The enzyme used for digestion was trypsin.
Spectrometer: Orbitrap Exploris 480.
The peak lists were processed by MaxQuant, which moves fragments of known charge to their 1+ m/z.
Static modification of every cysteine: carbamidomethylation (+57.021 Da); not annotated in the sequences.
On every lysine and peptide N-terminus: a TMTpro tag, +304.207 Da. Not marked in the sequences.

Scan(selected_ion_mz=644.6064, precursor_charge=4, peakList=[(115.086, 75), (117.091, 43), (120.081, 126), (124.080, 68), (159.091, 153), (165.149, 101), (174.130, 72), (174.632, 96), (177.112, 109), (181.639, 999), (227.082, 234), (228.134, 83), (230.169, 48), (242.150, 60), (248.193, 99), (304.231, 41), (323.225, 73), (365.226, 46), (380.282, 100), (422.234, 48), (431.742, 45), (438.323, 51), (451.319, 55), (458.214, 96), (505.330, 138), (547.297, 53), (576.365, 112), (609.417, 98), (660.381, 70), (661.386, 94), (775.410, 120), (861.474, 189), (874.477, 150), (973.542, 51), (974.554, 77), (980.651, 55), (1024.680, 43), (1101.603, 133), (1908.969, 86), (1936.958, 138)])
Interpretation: SIANGNIVQCIGAVVDIQFPR
How sure: very strong
Modifications: only the fixed ones | Molecular formula: C107[13C]7H188N30[15N]2O33S | Monoisotopic mass: 2574.3913 Da | Bond coverage: 10 of 20 | Measured neutral mass: 2574.396 Da
Fragment assignments: 547.297 y4+ | 660.381 y5+ | 775.410 y6+ | 874.477 y7+ | 973.542 y8+ | 1101.603 y10+ | 505.330 b2+ | 576.365 b3+ | 861.474 b6+ | 974.554 b7+ | 228.134 internal GAV | 242.150 internal IGA | 120.081 imm(F)